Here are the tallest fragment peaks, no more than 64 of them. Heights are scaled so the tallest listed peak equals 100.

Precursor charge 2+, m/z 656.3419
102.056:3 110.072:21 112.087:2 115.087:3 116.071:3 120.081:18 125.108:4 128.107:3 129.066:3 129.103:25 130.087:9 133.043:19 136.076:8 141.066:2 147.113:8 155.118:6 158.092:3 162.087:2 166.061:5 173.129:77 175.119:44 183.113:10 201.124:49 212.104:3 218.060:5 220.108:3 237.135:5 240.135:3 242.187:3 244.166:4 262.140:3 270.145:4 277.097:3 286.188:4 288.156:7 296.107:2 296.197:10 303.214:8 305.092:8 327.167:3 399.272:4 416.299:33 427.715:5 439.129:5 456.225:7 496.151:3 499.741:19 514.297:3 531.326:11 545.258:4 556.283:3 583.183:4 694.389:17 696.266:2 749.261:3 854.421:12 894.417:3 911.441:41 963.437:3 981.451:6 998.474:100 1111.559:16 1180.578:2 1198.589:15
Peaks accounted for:
y1 +R	175.119
y2 +K	303.214
y3 +L	416.299
y4 +D	531.326
y5 +Y	694.389
y6 +C[+57.0215]	854.421
y6(2+)	427.715
y7 +G	911.441
y7(2+)	456.225
y8 +S	998.474
y8(2+)	499.741
y9 +I	1111.559
y9(2+)	556.283
y10 +S	1198.589
b2 +LS	201.124
y1-NH3	158.092
y2-NH3	286.188
y3-NH3	399.272
y4-NH3	514.297
y7-NH3	894.417
y8-NH3	981.451
y10-H2O	1180.578
b2-H2O	183.113
b3-H2O	296.197
a2	173.129
internal GC[+57.0215]	218.060
internal LK	242.187
internal SIS-H2O	270.145
internal SIS	288.156
internal SGC[+57.0215]	305.092
internal C[+57.0215]YD	439.129
internal GC[+57.0215]YD	496.151
imm R-NH3	112.087
imm C(cam)	133.043
imm Y	136.076
Peptide call: LSISGC[+57.0215]YDLKR - confident
Mods: carbamidomethylation on C6
Calculated monoisotopic mass: 1310.6653 Da
Mass error: +3.0 ppm
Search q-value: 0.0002
From protein: Serpin family A member 1 (SERPINA1, A0A5F5PRE7)
Residues: 318-328

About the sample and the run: Biological source: Equus caballus. Protease for the digest: trypsin. The mass spectrometer was Q Exactive.